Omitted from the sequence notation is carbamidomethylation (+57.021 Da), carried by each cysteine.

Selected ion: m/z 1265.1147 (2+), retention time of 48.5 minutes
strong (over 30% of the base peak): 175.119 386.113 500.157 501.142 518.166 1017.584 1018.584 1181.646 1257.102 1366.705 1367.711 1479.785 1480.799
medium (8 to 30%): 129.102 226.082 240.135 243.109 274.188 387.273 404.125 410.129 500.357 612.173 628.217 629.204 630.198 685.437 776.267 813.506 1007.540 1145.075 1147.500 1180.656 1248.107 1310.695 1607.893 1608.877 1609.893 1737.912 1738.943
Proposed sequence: QNCDQFEKLGEYGFQNALIVR [secure]
Mass error: +1.2 ppm
Intensity explained: 69%
Cleavages seen: 12 of 20
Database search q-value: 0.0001
Protein: Albumin (ALB, P02769)
Taxon: Bos taurus
Neutral mass: 2528.215 Da
Order taken from the database: Q1-N2, C3-D4, Q5-E7, G10-E11, G13-Q15, N16-A17
Matched peaks: 175.119 y(1), 274.188 y(2), 387.273 y(3), 500.357 y(4), 685.437 y(6), 1017.584 y(9), 1180.656 y(10), 1366.705 y(12), 1479.785 y(13), 1607.893 y(14), 243.109 b(2), 518.166 b(4), 226.082 b(2)-NH3, 386.113 b(3)-NH3, 500.157 b(4)-H2O, 501.142 b(4)-NH3, 628.217 b(5)-H2O, 629.204 b(5)-NH3, 776.267 b(6)-NH3, 404.125 internal CDQ, 1018.584 y(9) iso1, 1367.711 y(12) iso1, 1480.799 y(13) iso1

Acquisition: Species sampled: Mus musculus. Sample details: material: keratinocytes; genotype: Cre-inducible TurboID-MAP3K1 transgenic. The protease used was trypsin. MS/MS on Orbitrap Eclipse, fragmentation by HCD.